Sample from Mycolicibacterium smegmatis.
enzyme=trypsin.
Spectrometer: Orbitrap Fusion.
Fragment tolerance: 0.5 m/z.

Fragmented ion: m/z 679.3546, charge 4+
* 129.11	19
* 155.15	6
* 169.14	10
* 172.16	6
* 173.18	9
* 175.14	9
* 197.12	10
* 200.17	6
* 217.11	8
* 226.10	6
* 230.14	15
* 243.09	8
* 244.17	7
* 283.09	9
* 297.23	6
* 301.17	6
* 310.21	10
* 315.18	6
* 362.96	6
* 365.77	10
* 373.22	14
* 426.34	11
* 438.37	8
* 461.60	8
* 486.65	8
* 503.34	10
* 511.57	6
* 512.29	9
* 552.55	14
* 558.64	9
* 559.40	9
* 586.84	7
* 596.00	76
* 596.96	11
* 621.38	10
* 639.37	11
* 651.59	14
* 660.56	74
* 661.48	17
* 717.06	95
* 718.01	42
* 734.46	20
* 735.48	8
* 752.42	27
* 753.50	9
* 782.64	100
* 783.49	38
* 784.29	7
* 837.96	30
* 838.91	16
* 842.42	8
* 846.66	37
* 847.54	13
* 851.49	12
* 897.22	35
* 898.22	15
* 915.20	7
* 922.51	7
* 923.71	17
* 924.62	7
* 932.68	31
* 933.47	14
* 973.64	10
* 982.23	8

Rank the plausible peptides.
ENAKPVIVATQMLESMIENSRPTR
Certainty: 0.99
Other candidates: none

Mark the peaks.
y1 (175.14) | b2-H2O (226.10) | b3-H2O (297.23) | b3 (315.18) | y6++ (365.77) | y3 (373.22) | b8++ or b4-NH3 (426.34) | y9++ (552.55) | y10++ (596.00) | b6-H2O (621.38) | b6 (639.37) | y11++ (660.56) | y12++ (717.06) | b7-H2O (734.46) | b7-H2O isotope (735.48) | b7 (752.42) | b7 isotope (753.50) | y13++ (782.64) | y7-NH3 (842.42) | y14++ (846.66) | b8 (851.49) | y15++ (897.22) | b9 (922.51) | y16++ (932.68) | y17++ (982.23)

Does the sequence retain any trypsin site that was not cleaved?
Zero missed sites.